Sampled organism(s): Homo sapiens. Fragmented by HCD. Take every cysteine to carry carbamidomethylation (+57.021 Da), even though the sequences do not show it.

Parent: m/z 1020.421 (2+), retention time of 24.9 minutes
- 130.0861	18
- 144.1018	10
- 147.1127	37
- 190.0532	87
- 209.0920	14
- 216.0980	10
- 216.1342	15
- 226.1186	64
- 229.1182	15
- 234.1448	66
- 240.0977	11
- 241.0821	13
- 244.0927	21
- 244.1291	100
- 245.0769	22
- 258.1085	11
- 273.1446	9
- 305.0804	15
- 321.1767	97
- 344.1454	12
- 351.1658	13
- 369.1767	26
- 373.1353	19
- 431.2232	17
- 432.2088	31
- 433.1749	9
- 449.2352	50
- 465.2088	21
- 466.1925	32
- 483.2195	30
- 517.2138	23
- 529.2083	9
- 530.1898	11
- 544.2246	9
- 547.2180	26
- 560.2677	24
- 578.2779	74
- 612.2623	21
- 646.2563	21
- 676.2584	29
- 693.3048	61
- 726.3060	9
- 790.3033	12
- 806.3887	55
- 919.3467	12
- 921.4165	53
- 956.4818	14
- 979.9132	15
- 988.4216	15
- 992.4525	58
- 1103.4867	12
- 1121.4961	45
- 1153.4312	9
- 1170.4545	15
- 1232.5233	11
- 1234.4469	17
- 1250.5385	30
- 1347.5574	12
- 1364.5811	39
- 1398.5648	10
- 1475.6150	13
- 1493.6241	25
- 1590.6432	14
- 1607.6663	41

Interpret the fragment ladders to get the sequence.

The neutral mass calculated from the precursor m/z 1020.421 and charge 2+ is 2038.827 Da.

y-ion ladder, read starting at the C-terminus, from H2O plus a proton (19.018):
y1 147.1127: +128.0949 = K
y2 234.1448: +87.0321 = S
y3 321.1767: +87.0319 = S
y4 449.2352: +128.0585 = Q
y5 578.2779: +129.0427 = E
y6 693.3048: +115.0269 = D
y7 806.3887: +113.0839 = L/I
y8 921.4165: +115.0278 = D
y9 992.4525: +71.0360 = A
y10 1121.4961: +129.0436 = E
y11 1250.5385: +129.0424 = E
y12 1364.5811: +114.0426 = N
y13 1493.6241: +129.0430 = E
y14 1607.6663: +114.0422 = N
What remains between the final y ion and the whole peptide (MH+)? 432.17 = an unassigned stretch

Reading the b ions from the N-terminus, with a proton (1.007) as the start:
b1 190.0532: +189.0459 = M(+15.99) with the terminal +42.01
b2 305.0804: +115.0272 = D
b3 433.1749: +128.0945 = K
b4 547.2180: +114.0431 = N
b5 676.2584: +129.0404 = E
b6 790.3033: +114.0449 = N
b7 919.3467: +129.0434 = E
b 1234.4469: +315.1002 = an unassigned stretch

Match = [Acetyl]-M[Oxidation]DKNENEEADLDEQSSK, mass (calc.) = 2038.827 Da. Caveat: nothing in these steps tells L from I.

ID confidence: very high
What each peak is: {"147.1127": "y1", "234.1448": "y2", "321.1767": "y3", "449.2352": "y4", "578.2779": "y5", "693.3048": "y6", "806.3887": "y7", "921.4165": "y8", "992.4525": "y9", "1121.4961": "y10", "1250.5385": "y11", "1364.5811": "y12", "1493.6241": "y13", "1607.6663": "y14", "190.0532": "b1", "305.0804": "b2", "433.1749": "b3", "547.2180": "b4", "676.2584": "b5", "790.3033": "b6", "919.3467": "b7", "1234.4469": "b10", "130.0861": "y1-NH3", "216.1342": "y2-H2O", "431.2232": "y4-H2O", "432.2088": "y4-NH3", "560.2677": "y5-H2O", "1103.4867": "y10-H2O", "1232.5233": "y11-H2O", "1475.6150": "y13-H2O", "1590.6432": "y14-NH3", "241.0821": "b2-CH4SO", "369.1767": "b3-CH4SO", "483.2195": "b4-CH4SO", "529.2083": "b4-H2O", "530.1898": "b4-NH3", "612.2623": "b5-CH4SO", "726.3060": "b6-CH4SO", "1170.4545": "b10-CH4SO", "1398.5648": "b12-CH4SO", "988.4216": "parent-CH4SO²⁺", "216.0980": "internal-QS", "229.1182": "internal-DL", "240.0977": "internal-EQ-H2O", "244.0927": "internal-NE", "244.1291": "internal-DK", "245.0769": "internal-DE", "258.1085": "internal-EQ", "344.1454": "internal-DLD", "373.1353": "internal-ENE"}